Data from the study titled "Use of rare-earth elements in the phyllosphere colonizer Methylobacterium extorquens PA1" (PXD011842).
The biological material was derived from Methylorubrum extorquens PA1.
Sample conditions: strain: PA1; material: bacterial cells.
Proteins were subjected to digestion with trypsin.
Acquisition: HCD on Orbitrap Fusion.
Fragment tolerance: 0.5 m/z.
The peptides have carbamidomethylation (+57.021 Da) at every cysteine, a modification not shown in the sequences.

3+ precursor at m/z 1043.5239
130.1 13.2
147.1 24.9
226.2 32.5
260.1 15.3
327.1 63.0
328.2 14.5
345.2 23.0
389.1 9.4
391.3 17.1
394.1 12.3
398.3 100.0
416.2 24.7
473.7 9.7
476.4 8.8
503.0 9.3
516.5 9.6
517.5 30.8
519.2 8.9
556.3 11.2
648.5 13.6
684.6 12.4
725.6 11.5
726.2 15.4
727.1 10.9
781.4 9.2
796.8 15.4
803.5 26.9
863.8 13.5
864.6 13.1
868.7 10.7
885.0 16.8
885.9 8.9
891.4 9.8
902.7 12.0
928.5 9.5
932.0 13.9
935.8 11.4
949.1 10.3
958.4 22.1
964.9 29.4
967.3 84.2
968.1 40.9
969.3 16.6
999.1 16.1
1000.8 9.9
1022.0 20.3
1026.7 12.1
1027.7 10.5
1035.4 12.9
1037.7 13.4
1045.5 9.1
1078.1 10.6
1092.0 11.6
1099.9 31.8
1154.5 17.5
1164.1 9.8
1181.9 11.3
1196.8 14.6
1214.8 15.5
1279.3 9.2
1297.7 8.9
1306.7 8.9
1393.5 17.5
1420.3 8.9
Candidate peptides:
* [Carbamyl]-TVTATGQTKPPAPGQTQGDISSVSQEQMLK | low, 40%
Neutral mass: 3127.550 Da
Fragment ions:
* 130.1 = y1-NH3
* 147.1 = y1
* 226.2 = b2-H2O
* 260.1 = y2
* 327.1 = b3-H2O
* 345.2 = b3
* 391.3 = y3
* 398.3 = b4-H2O
* 416.2 = b4
* 517.5 = b5
* 519.2 = y4
* 556.3 = b6-H2O
* 648.5 = y5
* 781.4 = b16-H2O++
* 803.5 = b8
* 967.3 = y18++
* 1037.7 = precursor-H2O+++
* 1099.9 = y21++
* 1196.8 = b12
* 1306.7 = y25++